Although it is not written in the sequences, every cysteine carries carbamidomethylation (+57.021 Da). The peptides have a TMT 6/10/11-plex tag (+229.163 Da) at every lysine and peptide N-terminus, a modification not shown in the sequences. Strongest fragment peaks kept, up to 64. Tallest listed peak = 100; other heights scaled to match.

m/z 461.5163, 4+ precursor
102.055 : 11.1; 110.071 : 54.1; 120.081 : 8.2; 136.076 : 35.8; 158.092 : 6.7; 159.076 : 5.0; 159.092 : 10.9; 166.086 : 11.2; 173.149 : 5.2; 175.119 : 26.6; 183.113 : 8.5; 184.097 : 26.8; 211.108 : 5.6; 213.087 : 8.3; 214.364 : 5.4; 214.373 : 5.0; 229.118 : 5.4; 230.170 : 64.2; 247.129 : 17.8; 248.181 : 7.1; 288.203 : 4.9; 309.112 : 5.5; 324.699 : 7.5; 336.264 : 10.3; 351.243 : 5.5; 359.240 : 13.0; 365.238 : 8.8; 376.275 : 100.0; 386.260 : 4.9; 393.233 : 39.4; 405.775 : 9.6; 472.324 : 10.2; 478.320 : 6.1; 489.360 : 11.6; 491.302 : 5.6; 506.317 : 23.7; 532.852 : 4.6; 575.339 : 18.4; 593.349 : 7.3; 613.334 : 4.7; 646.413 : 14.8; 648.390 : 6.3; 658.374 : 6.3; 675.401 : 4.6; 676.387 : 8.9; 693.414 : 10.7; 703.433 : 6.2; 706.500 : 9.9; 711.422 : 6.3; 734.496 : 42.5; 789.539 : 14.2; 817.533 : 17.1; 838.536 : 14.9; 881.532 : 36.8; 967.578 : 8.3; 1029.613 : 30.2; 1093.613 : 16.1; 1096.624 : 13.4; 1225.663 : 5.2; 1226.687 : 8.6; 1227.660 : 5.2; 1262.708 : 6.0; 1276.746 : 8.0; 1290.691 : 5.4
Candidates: {"FKM[Oxidation]PDM[Oxidation]NIK": "98%"}
PTMs: oxidation on M3 and oxidation on M6
Formula: C74[13C]12H142N15[15N]3O21S2
Calculated mass: 1842.0352 Da
Mass error: +0.5 ppm
Intensity explained: 38%
Bond coverage: 5 of 8
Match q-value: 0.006
Species: Homo sapiens
Precursor neutral mass: 1842.036 Da
Order not shown by the fragments: F1-K2, P4-D5, M6-N7
Assigned peaks: 376.275 (y1), 489.360 (y2), 734.496 (b2), 881.532 (b3), 1093.613 (b5), 359.240 (b2-NH3++), 817.533 (b3-CH4SO), 1029.613 (b5-CH4SO), 1290.691 (b7-CH4SO), 706.500 (a2), 120.081 (F immonium), 230.170 (intact tag)

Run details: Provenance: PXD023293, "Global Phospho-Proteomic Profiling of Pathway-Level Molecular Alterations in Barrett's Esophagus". Sample from Homo sapiens. Sample conditions: material: esophageal biopsy; multiplexed: Barrett's esophagus, paired adjacent normal and non-Barrett's control biopsies. The proteins were cleaved with trypsin. Mass spectrometer: Q Exactive HF-X. Note that fragments of known charge are reported as if singly charged.